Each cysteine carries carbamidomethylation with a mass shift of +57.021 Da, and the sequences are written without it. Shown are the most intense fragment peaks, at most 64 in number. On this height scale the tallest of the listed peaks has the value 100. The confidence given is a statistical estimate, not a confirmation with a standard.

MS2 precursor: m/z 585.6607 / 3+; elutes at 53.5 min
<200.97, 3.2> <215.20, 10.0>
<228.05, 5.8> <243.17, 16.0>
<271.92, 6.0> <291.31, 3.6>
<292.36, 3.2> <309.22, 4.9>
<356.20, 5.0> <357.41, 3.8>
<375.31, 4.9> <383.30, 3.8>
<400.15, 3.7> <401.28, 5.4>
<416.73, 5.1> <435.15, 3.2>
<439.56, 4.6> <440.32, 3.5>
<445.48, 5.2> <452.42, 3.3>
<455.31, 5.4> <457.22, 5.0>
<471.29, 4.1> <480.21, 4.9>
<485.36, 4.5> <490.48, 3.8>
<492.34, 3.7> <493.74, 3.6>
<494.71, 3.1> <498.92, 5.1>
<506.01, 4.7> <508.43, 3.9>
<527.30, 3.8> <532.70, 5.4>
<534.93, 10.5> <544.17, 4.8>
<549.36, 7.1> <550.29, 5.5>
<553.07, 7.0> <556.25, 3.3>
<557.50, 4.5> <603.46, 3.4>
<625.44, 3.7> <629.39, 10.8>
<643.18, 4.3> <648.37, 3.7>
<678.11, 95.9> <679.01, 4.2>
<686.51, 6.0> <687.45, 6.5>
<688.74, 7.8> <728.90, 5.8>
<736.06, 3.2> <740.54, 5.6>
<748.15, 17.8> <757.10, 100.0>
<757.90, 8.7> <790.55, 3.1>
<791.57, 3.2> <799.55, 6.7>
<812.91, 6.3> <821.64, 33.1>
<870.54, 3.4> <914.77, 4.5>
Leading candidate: IEGTPLETVQEKLAAR
Certainty: confident
Alternatives: none in contention
Theoretical neutral mass: 1753.9574 Da
Share of listed intensity explained: 56%
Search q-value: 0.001
From protein: NADH dehydrogenase [ubiquinone] 1 beta subcomplex subunit 3 (NDUFB3, A0A8D0INK7)
Position in protein: 40-55
Neutral mass: 1753.960 Da
Order taken from the database: G3-T4, L6-E7, T8-Q10, E11-R16
Fragment annotation:
y6 687.45
y11²⁺ 629.39
y12²⁺ +P 678.11
y14²⁺ +GT 757.10
y15²⁺ +E 821.64
b2 +IE 243.17
b4 +GT 401.28
b7 +PLE 740.54
b10²⁺ +TVQ 534.93
y14-H2O²⁺ 748.15
a2 215.20

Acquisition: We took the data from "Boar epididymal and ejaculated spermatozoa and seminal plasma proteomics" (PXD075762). The analysed material came from Sus scrofa domesticus. SDS protein extraction, SDS-PAGE (4-20%) cut into 20 bands, in-gel digestion, C18 zip-tip cleanup; nanoLC (PepMap C18 50 cm, 90 min gradient) on LTQ Orbitrap Velos, positive DDA top-20 CID. Recorded for this sample: strain: Pietrain; material: epididymal spermatozoa; health: mature fertile; fraction: gel band 18; extract: SDS extraction, SDS-PAGE in-gel tryptic digest. Digestion of the proteins employed trypsin. Acquired on LTQ Orbitrap Velos with CID. Fragment m/z values are accurate only to about 0.5.